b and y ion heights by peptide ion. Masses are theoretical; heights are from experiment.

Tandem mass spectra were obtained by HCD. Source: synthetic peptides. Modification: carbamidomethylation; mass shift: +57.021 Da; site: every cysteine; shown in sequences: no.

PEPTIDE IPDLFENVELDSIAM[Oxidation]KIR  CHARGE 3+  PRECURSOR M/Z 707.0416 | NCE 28
954.990 100 <y16²⁺>
840.935 90 <y14²⁺>
1003.517 87 <y17²⁺>
897.477 54 <y15²⁺>
767.401 51 <y13²⁺>
634.370 48 <y5>
326.171 45 <b3>
949.514 34 <y8>
417.747 28 <y7²⁺>
1057.520 28 <b9>
834.487 24 <y7>
1062.598 21 <y9>
702.879 19 <y12²⁺>
928.477 18 <b8>
829.409 16 <b7>
531.802 15 <y9²⁺>
1191.640 15 <y10>
596.324 14 <y10²⁺>
747.455 14 <y6>
211.144 12 <b2>
175.119 12 <y1>
563.333 11 <y4>
317.689 10 <y5²⁺>
416.298 10 <y3>
439.255 10 <b4>
645.858 10 <y11²⁺>
586.324 9 <b5>
475.260 8 <y8²⁺>
715.366 8 <b6>
288.203 7 <y2>
1285.631 5 <b11>
1372.663 5 <b12>
1290.709 5 <y11>
374.231 4 <y6²⁺>
1170.604 3 <b10>
916.461 3 <b16²⁺>

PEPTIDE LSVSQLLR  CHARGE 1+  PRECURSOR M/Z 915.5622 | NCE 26
175.119 100 <y1>
628.366 45 <b6>
515.282 22 <b5>
401.287 17 <y3>
288.203 15 <y2>

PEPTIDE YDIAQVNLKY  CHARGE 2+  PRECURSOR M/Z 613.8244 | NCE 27
279.098 100 <b2>
835.467 75 <y7>
948.551 38 <y8>
392.182 36 <b3>
310.176 36 <y2>
764.430 32 <y6>
636.372 27 <y5>
537.303 24 <y4>
1063.578 21 <y9>
182.081 13 <y1>
463.219 12 <b4>
474.779 9 <y8²⁺>
423.260 9 <y3>
591.277 8 <b5>
917.473 7 <b8>
690.346 6 <b6>
804.389 4 <b7>
382.719 2 <y6²⁺>
1045.568 1 <b9>
418.237 1 <y7²⁺>
523.287 1 <b9²⁺>
532.293 1 <y9²⁺>

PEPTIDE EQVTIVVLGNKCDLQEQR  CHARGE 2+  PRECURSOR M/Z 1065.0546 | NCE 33
1247.580 100 <y10>
1360.664 75 <y11>
1459.732 62 <y12>
673.363 41 <y5>
258.108 38 <b2>
1558.801 38 <y13>
670.377 29 <b6>
948.420 25 <y7>
886.970 24 <y15²⁺>
357.177 24 <b3>
458.225 23 <b4>
571.309 22 <b5>
1190.558 22 <y9>
303.178 18 <y2>
779.904 17 <y13²⁺>
730.370 14 <y12²⁺>
1076.515 14 <y8>
936.504 13 <y16²⁺>
788.390 12 <y6>
769.445 11 <b7>
175.119 9 <y1>
836.446 8 <y14²⁺>
1000.533 7 <y17²⁺>
432.220 7 <y3>
560.279 7 <y4>
1671.885 5 <y14>
680.836 5 <y11²⁺>
1772.932 3 <y15>
624.294 3 <y10²⁺>